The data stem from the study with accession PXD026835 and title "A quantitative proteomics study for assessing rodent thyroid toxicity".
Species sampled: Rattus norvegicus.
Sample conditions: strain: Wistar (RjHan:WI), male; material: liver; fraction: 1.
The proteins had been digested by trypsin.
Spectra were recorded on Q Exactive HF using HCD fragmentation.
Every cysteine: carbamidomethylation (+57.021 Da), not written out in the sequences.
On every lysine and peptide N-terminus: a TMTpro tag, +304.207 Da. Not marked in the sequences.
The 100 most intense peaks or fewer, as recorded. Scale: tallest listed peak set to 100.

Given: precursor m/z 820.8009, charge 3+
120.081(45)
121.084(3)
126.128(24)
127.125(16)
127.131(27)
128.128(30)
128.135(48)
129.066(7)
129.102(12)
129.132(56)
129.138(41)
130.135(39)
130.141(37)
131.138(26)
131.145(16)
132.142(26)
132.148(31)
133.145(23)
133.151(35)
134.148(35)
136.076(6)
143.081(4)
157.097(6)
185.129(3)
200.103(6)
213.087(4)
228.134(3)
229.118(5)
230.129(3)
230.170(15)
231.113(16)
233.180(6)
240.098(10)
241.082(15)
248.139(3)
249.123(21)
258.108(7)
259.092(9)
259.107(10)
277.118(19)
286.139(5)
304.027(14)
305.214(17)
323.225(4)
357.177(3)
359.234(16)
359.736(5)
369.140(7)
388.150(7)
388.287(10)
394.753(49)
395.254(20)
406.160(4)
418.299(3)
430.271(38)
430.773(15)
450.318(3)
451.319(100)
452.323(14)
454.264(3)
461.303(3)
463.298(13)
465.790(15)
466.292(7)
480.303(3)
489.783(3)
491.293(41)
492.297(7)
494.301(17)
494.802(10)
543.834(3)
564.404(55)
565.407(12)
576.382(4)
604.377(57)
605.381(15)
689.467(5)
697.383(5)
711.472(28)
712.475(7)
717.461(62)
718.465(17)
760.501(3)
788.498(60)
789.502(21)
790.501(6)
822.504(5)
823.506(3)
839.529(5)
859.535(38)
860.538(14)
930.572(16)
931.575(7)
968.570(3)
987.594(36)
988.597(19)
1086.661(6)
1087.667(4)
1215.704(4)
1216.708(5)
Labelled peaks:
120.081	imm. F
121.084	imm. F M+1
126.128	reporter ion
127.125	reporter ion
127.131	reporter ion
128.128	reporter ion
128.135	reporter ion
129.066	int(AG)
129.102	int(GV-CO)
129.132	reporter ion
129.138	reporter ion
130.135	reporter ion
130.141	reporter ion
131.138	reporter ion
131.145	reporter ion
132.142	reporter ion
132.148	reporter ion
133.145	reporter ion
133.151	reporter ion
134.148	reporter ion
143.081	int(AA)
157.097	int(GV)
185.129	int(LA)
200.103	int(AAG)
228.134	int(AGV)
229.118	int(VE)
240.098	int(EQ-H2O)
241.082	int(EE-H2O)
249.123	int(EF-CO)
258.108	int(EQ)
259.092	int(EE)
259.107	int(EF-H2O)
277.118	int(EF)
286.139	int(GVE)
305.214	whole tag
357.177	int(AGVE)
388.150	int(EFE-H2O)
406.160	int(EFE)
451.319	y(1)
452.323	y(1) M+1
463.298	a(1)
491.293	b(1)
492.297	b(1) M+1
564.404	y(2)
565.407	y(2) M+1
576.382	a(2)
604.377	b(2)
605.381	b(2) M+1
689.467	a(3)
711.472	y(3)
712.475	y(3) M+1
717.461	b(3)
718.465	b(3) M+1
760.501	a(4)
788.498	b(4)
789.502	b(4) M+1
790.501	b(4) M+2
822.504	y(4)-NH3
823.506	y(4)-NH3 M+1
839.529	y(4)
859.535	b(5)
860.538	b(5) M+1
930.572	b(6)
931.575	b(6) M+1
968.570	y(5)
987.594	b(7)
988.597	b(7) M+1
1086.661	b(8)
1087.667	b(8) M+1
1215.704	b(9)
1216.708	b(9) M+1
Candidate sequences:
  WLLAAAGVEFEEQFLK with an M+1 precursor (confidence 90%)
  WLRVACVFPCVGFLK (confidence 5%)
More than one sequence is compatible with the scan.
Modifications: only the fixed ones; Theoretical neutral mass: 2458.3757 Da; Bonds covered: 14 of 15; Residues the ladder does not order: F10-E11